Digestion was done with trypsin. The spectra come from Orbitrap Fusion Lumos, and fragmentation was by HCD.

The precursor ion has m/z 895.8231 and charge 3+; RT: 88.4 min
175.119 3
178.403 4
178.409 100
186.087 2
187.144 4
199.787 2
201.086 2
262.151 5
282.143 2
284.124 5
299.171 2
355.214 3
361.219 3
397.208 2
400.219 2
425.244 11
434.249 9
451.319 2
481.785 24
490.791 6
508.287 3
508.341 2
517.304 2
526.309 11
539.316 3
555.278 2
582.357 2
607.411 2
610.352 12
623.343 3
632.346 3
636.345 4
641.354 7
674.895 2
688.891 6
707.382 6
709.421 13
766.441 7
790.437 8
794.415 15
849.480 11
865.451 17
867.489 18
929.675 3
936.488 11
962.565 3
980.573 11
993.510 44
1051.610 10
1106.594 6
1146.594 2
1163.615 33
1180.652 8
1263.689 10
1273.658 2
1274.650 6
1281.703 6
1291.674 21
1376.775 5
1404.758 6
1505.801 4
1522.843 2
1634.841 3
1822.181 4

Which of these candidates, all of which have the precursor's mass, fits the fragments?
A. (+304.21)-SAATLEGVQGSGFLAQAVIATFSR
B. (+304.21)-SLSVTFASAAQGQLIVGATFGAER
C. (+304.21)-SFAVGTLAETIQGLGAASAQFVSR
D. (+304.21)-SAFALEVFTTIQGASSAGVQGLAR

C

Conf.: 0.99
Fragment matches: [(993.510, "y10"), (1163.615, "y12"), (1291.674, "y13"), (867.489, "b6"), (865.451, "y8"), (794.415, "y7"), (709.421, "b4"), (610.352, "b3"), (980.573, "b7"), (849.480, "b6-18"), (936.488, "y9"), (1263.689, "b10-18"), (1051.610, "b8"), (1180.652, "b9"), (766.441, "b5"), (1106.594, "y11"), (1274.650, "y13-17"), (707.382, "y6"), (1281.703, "b10"), (1404.758, "y14"), (262.151, "y2"), (1376.775, "b11-18"), (1505.801, "y15"), (636.345, "y5"), (508.287, "y4"), (361.219, "y3"), (962.565, "b7-18"), (175.119, "y1"), (539.316, "b2"), (1634.841, "y16"), (1522.843, "b12"), (186.087, "QG internal"), (201.086, "AE internal"), (1273.658, "y13-18"), (582.357, "a3"), (299.171, "IQG internal"), (1146.594, "y12-17"), (400.219, "TIQG internal")]